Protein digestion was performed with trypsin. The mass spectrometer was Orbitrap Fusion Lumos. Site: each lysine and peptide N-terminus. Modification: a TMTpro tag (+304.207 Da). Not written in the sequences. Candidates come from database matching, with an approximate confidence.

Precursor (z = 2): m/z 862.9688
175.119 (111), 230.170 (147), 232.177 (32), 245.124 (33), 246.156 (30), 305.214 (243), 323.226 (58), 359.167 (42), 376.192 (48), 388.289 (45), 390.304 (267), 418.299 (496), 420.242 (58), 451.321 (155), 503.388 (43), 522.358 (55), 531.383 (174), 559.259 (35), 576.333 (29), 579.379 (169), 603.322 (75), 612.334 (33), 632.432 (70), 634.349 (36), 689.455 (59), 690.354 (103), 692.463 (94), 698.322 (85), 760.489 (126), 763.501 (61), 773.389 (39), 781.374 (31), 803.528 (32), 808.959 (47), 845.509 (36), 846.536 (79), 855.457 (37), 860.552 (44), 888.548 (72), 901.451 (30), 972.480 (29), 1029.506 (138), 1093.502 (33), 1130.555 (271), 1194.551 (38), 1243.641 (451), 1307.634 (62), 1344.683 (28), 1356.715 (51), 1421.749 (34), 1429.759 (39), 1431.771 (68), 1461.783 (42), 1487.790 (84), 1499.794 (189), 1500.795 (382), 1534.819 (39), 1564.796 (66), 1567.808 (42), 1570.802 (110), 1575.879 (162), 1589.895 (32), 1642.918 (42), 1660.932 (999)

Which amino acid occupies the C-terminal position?
The residue is arginine (R).

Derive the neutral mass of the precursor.
1723.923 Da, obtained as 2 × (m/z − 1.00728).

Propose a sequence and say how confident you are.
IITGAQM(ox)SQVNSR, 99%

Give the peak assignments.
175.119	y1
245.124	y2-NH3
305.214	cleaved tag
359.167	y3-NH3
376.192	y3
390.304	a1
418.299	b1
503.388	a2
531.383	b2
603.322	y5
632.432	b3
689.455	b4
690.354	y6
760.489	b5
773.389	y7-CH4SO
860.552	a6
888.548	b6
901.451	y8-CH4SO
972.480	y9-CH4SO
1029.506	y10-CH4SO
1093.502	y10
1130.555	y11-CH4SO
1194.551	y11
1243.641	y12-CH4SO
1307.634	y12

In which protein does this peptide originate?
Peroxisomal acyl-coenzyme A oxidase 1 (Acox1, Q9R0H0), residues 579 to 591 (not unique: other genes encoding it, 1).

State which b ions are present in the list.
b1, b2, b3, b4, b5 and b6.